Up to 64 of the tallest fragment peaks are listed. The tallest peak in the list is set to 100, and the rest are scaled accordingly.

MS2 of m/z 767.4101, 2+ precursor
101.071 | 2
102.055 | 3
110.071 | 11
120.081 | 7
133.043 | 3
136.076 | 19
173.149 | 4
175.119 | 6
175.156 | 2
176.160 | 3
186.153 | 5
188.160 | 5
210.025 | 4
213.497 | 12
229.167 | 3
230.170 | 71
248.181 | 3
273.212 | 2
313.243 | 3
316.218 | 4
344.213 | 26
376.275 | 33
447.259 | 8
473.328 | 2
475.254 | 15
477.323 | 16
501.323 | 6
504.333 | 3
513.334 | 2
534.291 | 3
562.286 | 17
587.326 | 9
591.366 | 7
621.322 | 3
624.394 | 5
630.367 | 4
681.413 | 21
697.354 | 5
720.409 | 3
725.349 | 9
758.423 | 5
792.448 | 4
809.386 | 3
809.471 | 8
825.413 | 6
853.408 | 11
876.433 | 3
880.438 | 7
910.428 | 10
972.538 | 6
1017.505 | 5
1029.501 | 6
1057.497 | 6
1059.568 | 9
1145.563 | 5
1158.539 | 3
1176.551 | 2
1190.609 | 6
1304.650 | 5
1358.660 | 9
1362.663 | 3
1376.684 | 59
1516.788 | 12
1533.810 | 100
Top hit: [TMT6plex]-NMSYQGFTK[TMT6plex] 0.99
PTMs: a TMT 6/10/11-plex tag on the N-terminus and a TMT 6/10/11-plex tag on K9 | Molecular formula: C63[13C]8H110N14[15N]2O19S | Error: -0.4 ppm | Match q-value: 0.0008 | From protein: Leucine--tRNA ligase, cytoplasmic (LARS1, Q9P2J5) | Protein positions: 333-341
Fragment ions: 101.071 is Imm-Q, 120.081 is Imm-F, 136.076 is Imm-Y, 230.170 is intact tag, 316.218 is a1, 344.213 is b1, 376.275 is y1, 447.259 is a2, 475.254 is b2, 477.323 is y2, 534.291 is a3, 562.286 is b3, 624.394 is y3, 681.413 is y4, 697.354 is a4, 725.349 is b4, 792.448 is y5-NH3, 809.471 is y5, 825.413 is a5, 853.408 is b5, 910.428 is b6, 972.538 is y6, 1029.501 is a7, 1057.497 is b7, 1059.568 is y7, 1158.539 is b8, 1190.609 is y8, 1533.810 is parent

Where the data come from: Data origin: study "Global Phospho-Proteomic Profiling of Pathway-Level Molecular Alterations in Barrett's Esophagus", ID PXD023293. Biological source: Homo sapiens. Experimental condition: material: esophageal biopsy; multiplexed: Barrett's esophagus, paired adjacent normal and non-Barrett's control biopsies. The peptides result from digestion with trypsin. The measurements were made on Q Exactive HF-X. Where isotope peaks gave a fragment's charge, it was converted to its singly charged m/z.